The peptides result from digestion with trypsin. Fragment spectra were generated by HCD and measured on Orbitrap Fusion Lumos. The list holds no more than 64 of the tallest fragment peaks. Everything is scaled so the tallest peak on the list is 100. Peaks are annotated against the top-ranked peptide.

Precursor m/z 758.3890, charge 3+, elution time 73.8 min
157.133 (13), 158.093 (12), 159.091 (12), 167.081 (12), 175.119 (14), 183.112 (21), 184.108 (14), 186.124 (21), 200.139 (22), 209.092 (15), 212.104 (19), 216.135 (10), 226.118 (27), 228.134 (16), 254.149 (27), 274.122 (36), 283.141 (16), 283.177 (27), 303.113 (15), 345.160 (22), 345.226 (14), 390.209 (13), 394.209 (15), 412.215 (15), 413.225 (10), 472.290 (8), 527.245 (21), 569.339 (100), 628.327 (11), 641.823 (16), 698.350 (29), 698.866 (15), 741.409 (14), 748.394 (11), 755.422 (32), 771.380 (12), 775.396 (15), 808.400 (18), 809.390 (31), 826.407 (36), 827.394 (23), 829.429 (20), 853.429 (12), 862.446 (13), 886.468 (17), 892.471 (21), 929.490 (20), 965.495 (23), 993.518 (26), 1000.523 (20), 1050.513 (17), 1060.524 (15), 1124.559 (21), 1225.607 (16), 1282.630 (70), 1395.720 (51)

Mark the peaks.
{"y1": 175.119, "y4": 472.290, "y5": 569.339, "y6": 755.422, "y7": 892.471, "y8": 993.518, "y9": 1124.559, "y10": 1225.607, "y11": 1282.630, "y11^2": 641.823, "y12": 1395.720, "y12^2": 698.350, "y14^2": 829.429, "y16^2": 929.490, "y18^2": 1000.523, "b2": 274.122, "b3": 345.160, "y1-17": 158.093, "y4-17^2": 228.134, "internal C(cam)AA": 303.113, "imm(W)": 159.091}

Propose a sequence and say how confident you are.
* LC(cam)AASLYVLGTMTHWPPTVR (99%)

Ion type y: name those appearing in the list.
y1, y4, y5, y6, y7, y8, y9, y10, y11, y12, y14, y16 and y18.

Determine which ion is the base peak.
Identity of m/z 569.339: y5 - the last 5 residues (PPTVR), charge 1+.